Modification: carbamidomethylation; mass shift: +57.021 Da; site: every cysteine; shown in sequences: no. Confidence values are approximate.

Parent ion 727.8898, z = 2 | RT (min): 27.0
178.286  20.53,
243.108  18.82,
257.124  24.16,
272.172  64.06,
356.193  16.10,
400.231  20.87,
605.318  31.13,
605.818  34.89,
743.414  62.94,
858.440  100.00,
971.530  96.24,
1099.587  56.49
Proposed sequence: INQQLDTK(gg)QPR (near certain)
Precursor mass error: +0.9 ppm
Intensity explained: 96%
Residues the ladder does not order: I1-Q3, T7-K8, P10-R11
Interpreted peaks:
178.286  20.53 = ?,
243.108  18.82 = int NQ,
257.124  24.16 = int QQ,
272.172  64.06 = y2,
356.193  16.10 = b3,
400.231  20.87 = y3,
605.318  31.13 = y9-18^2,
605.818  34.89 = y9-17^2,
743.414  62.94 = y5,
858.440  100.00 = y6,
971.530  96.24 = y7,
1099.587  56.49 = y8

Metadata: The sample was sourced from Mus musculus. Tibialis anterior muscles pooled per group (3-6 mice), proteins extracted and trypsin digested, diGly (K-ε-GG) peptides enriched with the PTMScan Ubiquitin Remnant Motif kit, LC-MS/MS on Orbitrap Fusion Lumos. Digestion enzyme: trypsin. The fragmentation method was HCD, and the measurements were made on Orbitrap Fusion Lumos.